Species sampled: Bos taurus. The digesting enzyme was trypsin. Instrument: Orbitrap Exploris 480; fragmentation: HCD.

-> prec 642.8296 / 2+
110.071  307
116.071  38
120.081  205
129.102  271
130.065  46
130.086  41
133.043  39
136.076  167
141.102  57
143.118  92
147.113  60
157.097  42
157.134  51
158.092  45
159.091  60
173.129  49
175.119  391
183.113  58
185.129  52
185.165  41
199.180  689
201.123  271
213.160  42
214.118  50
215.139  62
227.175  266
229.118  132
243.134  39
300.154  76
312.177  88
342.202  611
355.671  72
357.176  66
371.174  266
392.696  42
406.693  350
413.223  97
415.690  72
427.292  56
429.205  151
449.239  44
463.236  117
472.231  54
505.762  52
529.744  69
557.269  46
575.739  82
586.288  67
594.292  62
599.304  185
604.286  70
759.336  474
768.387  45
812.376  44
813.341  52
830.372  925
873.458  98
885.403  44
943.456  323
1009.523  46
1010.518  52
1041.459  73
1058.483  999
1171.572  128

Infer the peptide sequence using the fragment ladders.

Precursor: m/z 642.8296; charge: 2+; neutral mass: 1283.645 Da.

In the y series, reading runs from the C-terminus and begins at water plus a proton (19.018):
y1 175.119: +156.101 = R
y2 312.177: +137.058 = H
y3 413.223: +101.046 = T
y4 599.304: +186.081 = W
y5 759.336: +160.032 = C(+57.02)
y6 830.372: +71.036 = A
y7 943.456: +113.084 = L/I
y8 1058.483: +115.027 = D
y9 1171.572: +113.089 = L/I
From the end of the y ladder to the whole peptide (MH+): 113.08 = L/I

b ladder, read from the N-terminal end, beginning with a proton (1.007):
b2 227.175: +226.168 = maybe L/I + L/I
b3 342.202: +115.027 = D

So the match is LLDIAC[Carbamidomethyl]WTHR, and its mass works out to 1283.644 Da. Caveat: nothing in these steps tells L from I.

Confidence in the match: confident
Marked peaks:
110.071 Imm-H
133.043 Imm-C(cam)
157.134 internal-IA-28
158.092 y1-17
159.091 Imm-W
175.119 y1
185.129 internal-IA
199.180 a2
201.123 internal-LD-28
227.175 b2
229.118 internal-LD
300.154 internal-DIA
312.177 y2
342.202 b3
413.223 y3
415.690 y6^2
472.231 y7^2
529.744 y8^2
586.288 y9^2
599.304 y4
759.336 y5
813.341 y6-17
830.372 y6
943.456 y7
1041.459 y8-17
1058.483 y8
1171.572 y9